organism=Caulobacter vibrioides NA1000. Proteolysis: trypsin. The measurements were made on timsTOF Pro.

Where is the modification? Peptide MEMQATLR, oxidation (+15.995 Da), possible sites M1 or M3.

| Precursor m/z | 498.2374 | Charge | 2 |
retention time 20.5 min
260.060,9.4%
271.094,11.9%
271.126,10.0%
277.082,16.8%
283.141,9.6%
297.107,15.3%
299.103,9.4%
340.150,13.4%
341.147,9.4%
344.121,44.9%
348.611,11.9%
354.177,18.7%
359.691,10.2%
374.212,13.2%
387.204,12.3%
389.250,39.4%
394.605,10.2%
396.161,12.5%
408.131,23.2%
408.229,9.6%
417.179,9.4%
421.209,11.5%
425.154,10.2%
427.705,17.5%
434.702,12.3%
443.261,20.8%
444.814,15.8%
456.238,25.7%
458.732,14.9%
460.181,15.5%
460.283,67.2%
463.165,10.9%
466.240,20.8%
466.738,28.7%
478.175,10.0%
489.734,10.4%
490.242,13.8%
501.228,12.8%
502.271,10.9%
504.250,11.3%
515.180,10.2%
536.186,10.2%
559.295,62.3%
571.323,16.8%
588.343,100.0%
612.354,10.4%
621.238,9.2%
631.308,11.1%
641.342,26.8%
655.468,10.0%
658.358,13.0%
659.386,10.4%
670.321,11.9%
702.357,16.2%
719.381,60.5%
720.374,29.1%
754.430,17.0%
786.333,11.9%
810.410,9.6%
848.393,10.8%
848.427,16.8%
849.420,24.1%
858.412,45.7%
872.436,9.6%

Site: M1. Peptide: M[Oxidation]EMQATLR. b2 at 277.082, y6 at 719.381 and y7 at 848.427: consistent with M1, not with M3.

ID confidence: confident
Fragment assignments: 277.082 b2, 389.250 y3, 408.131 b3, 443.261 y4-NH3, 460.181 int(EMQA), 460.283 y4, 536.186 b4, 571.323 y5-NH3, 588.343 y5, 702.357 y6-NH3, 719.381 y6, 848.427 y7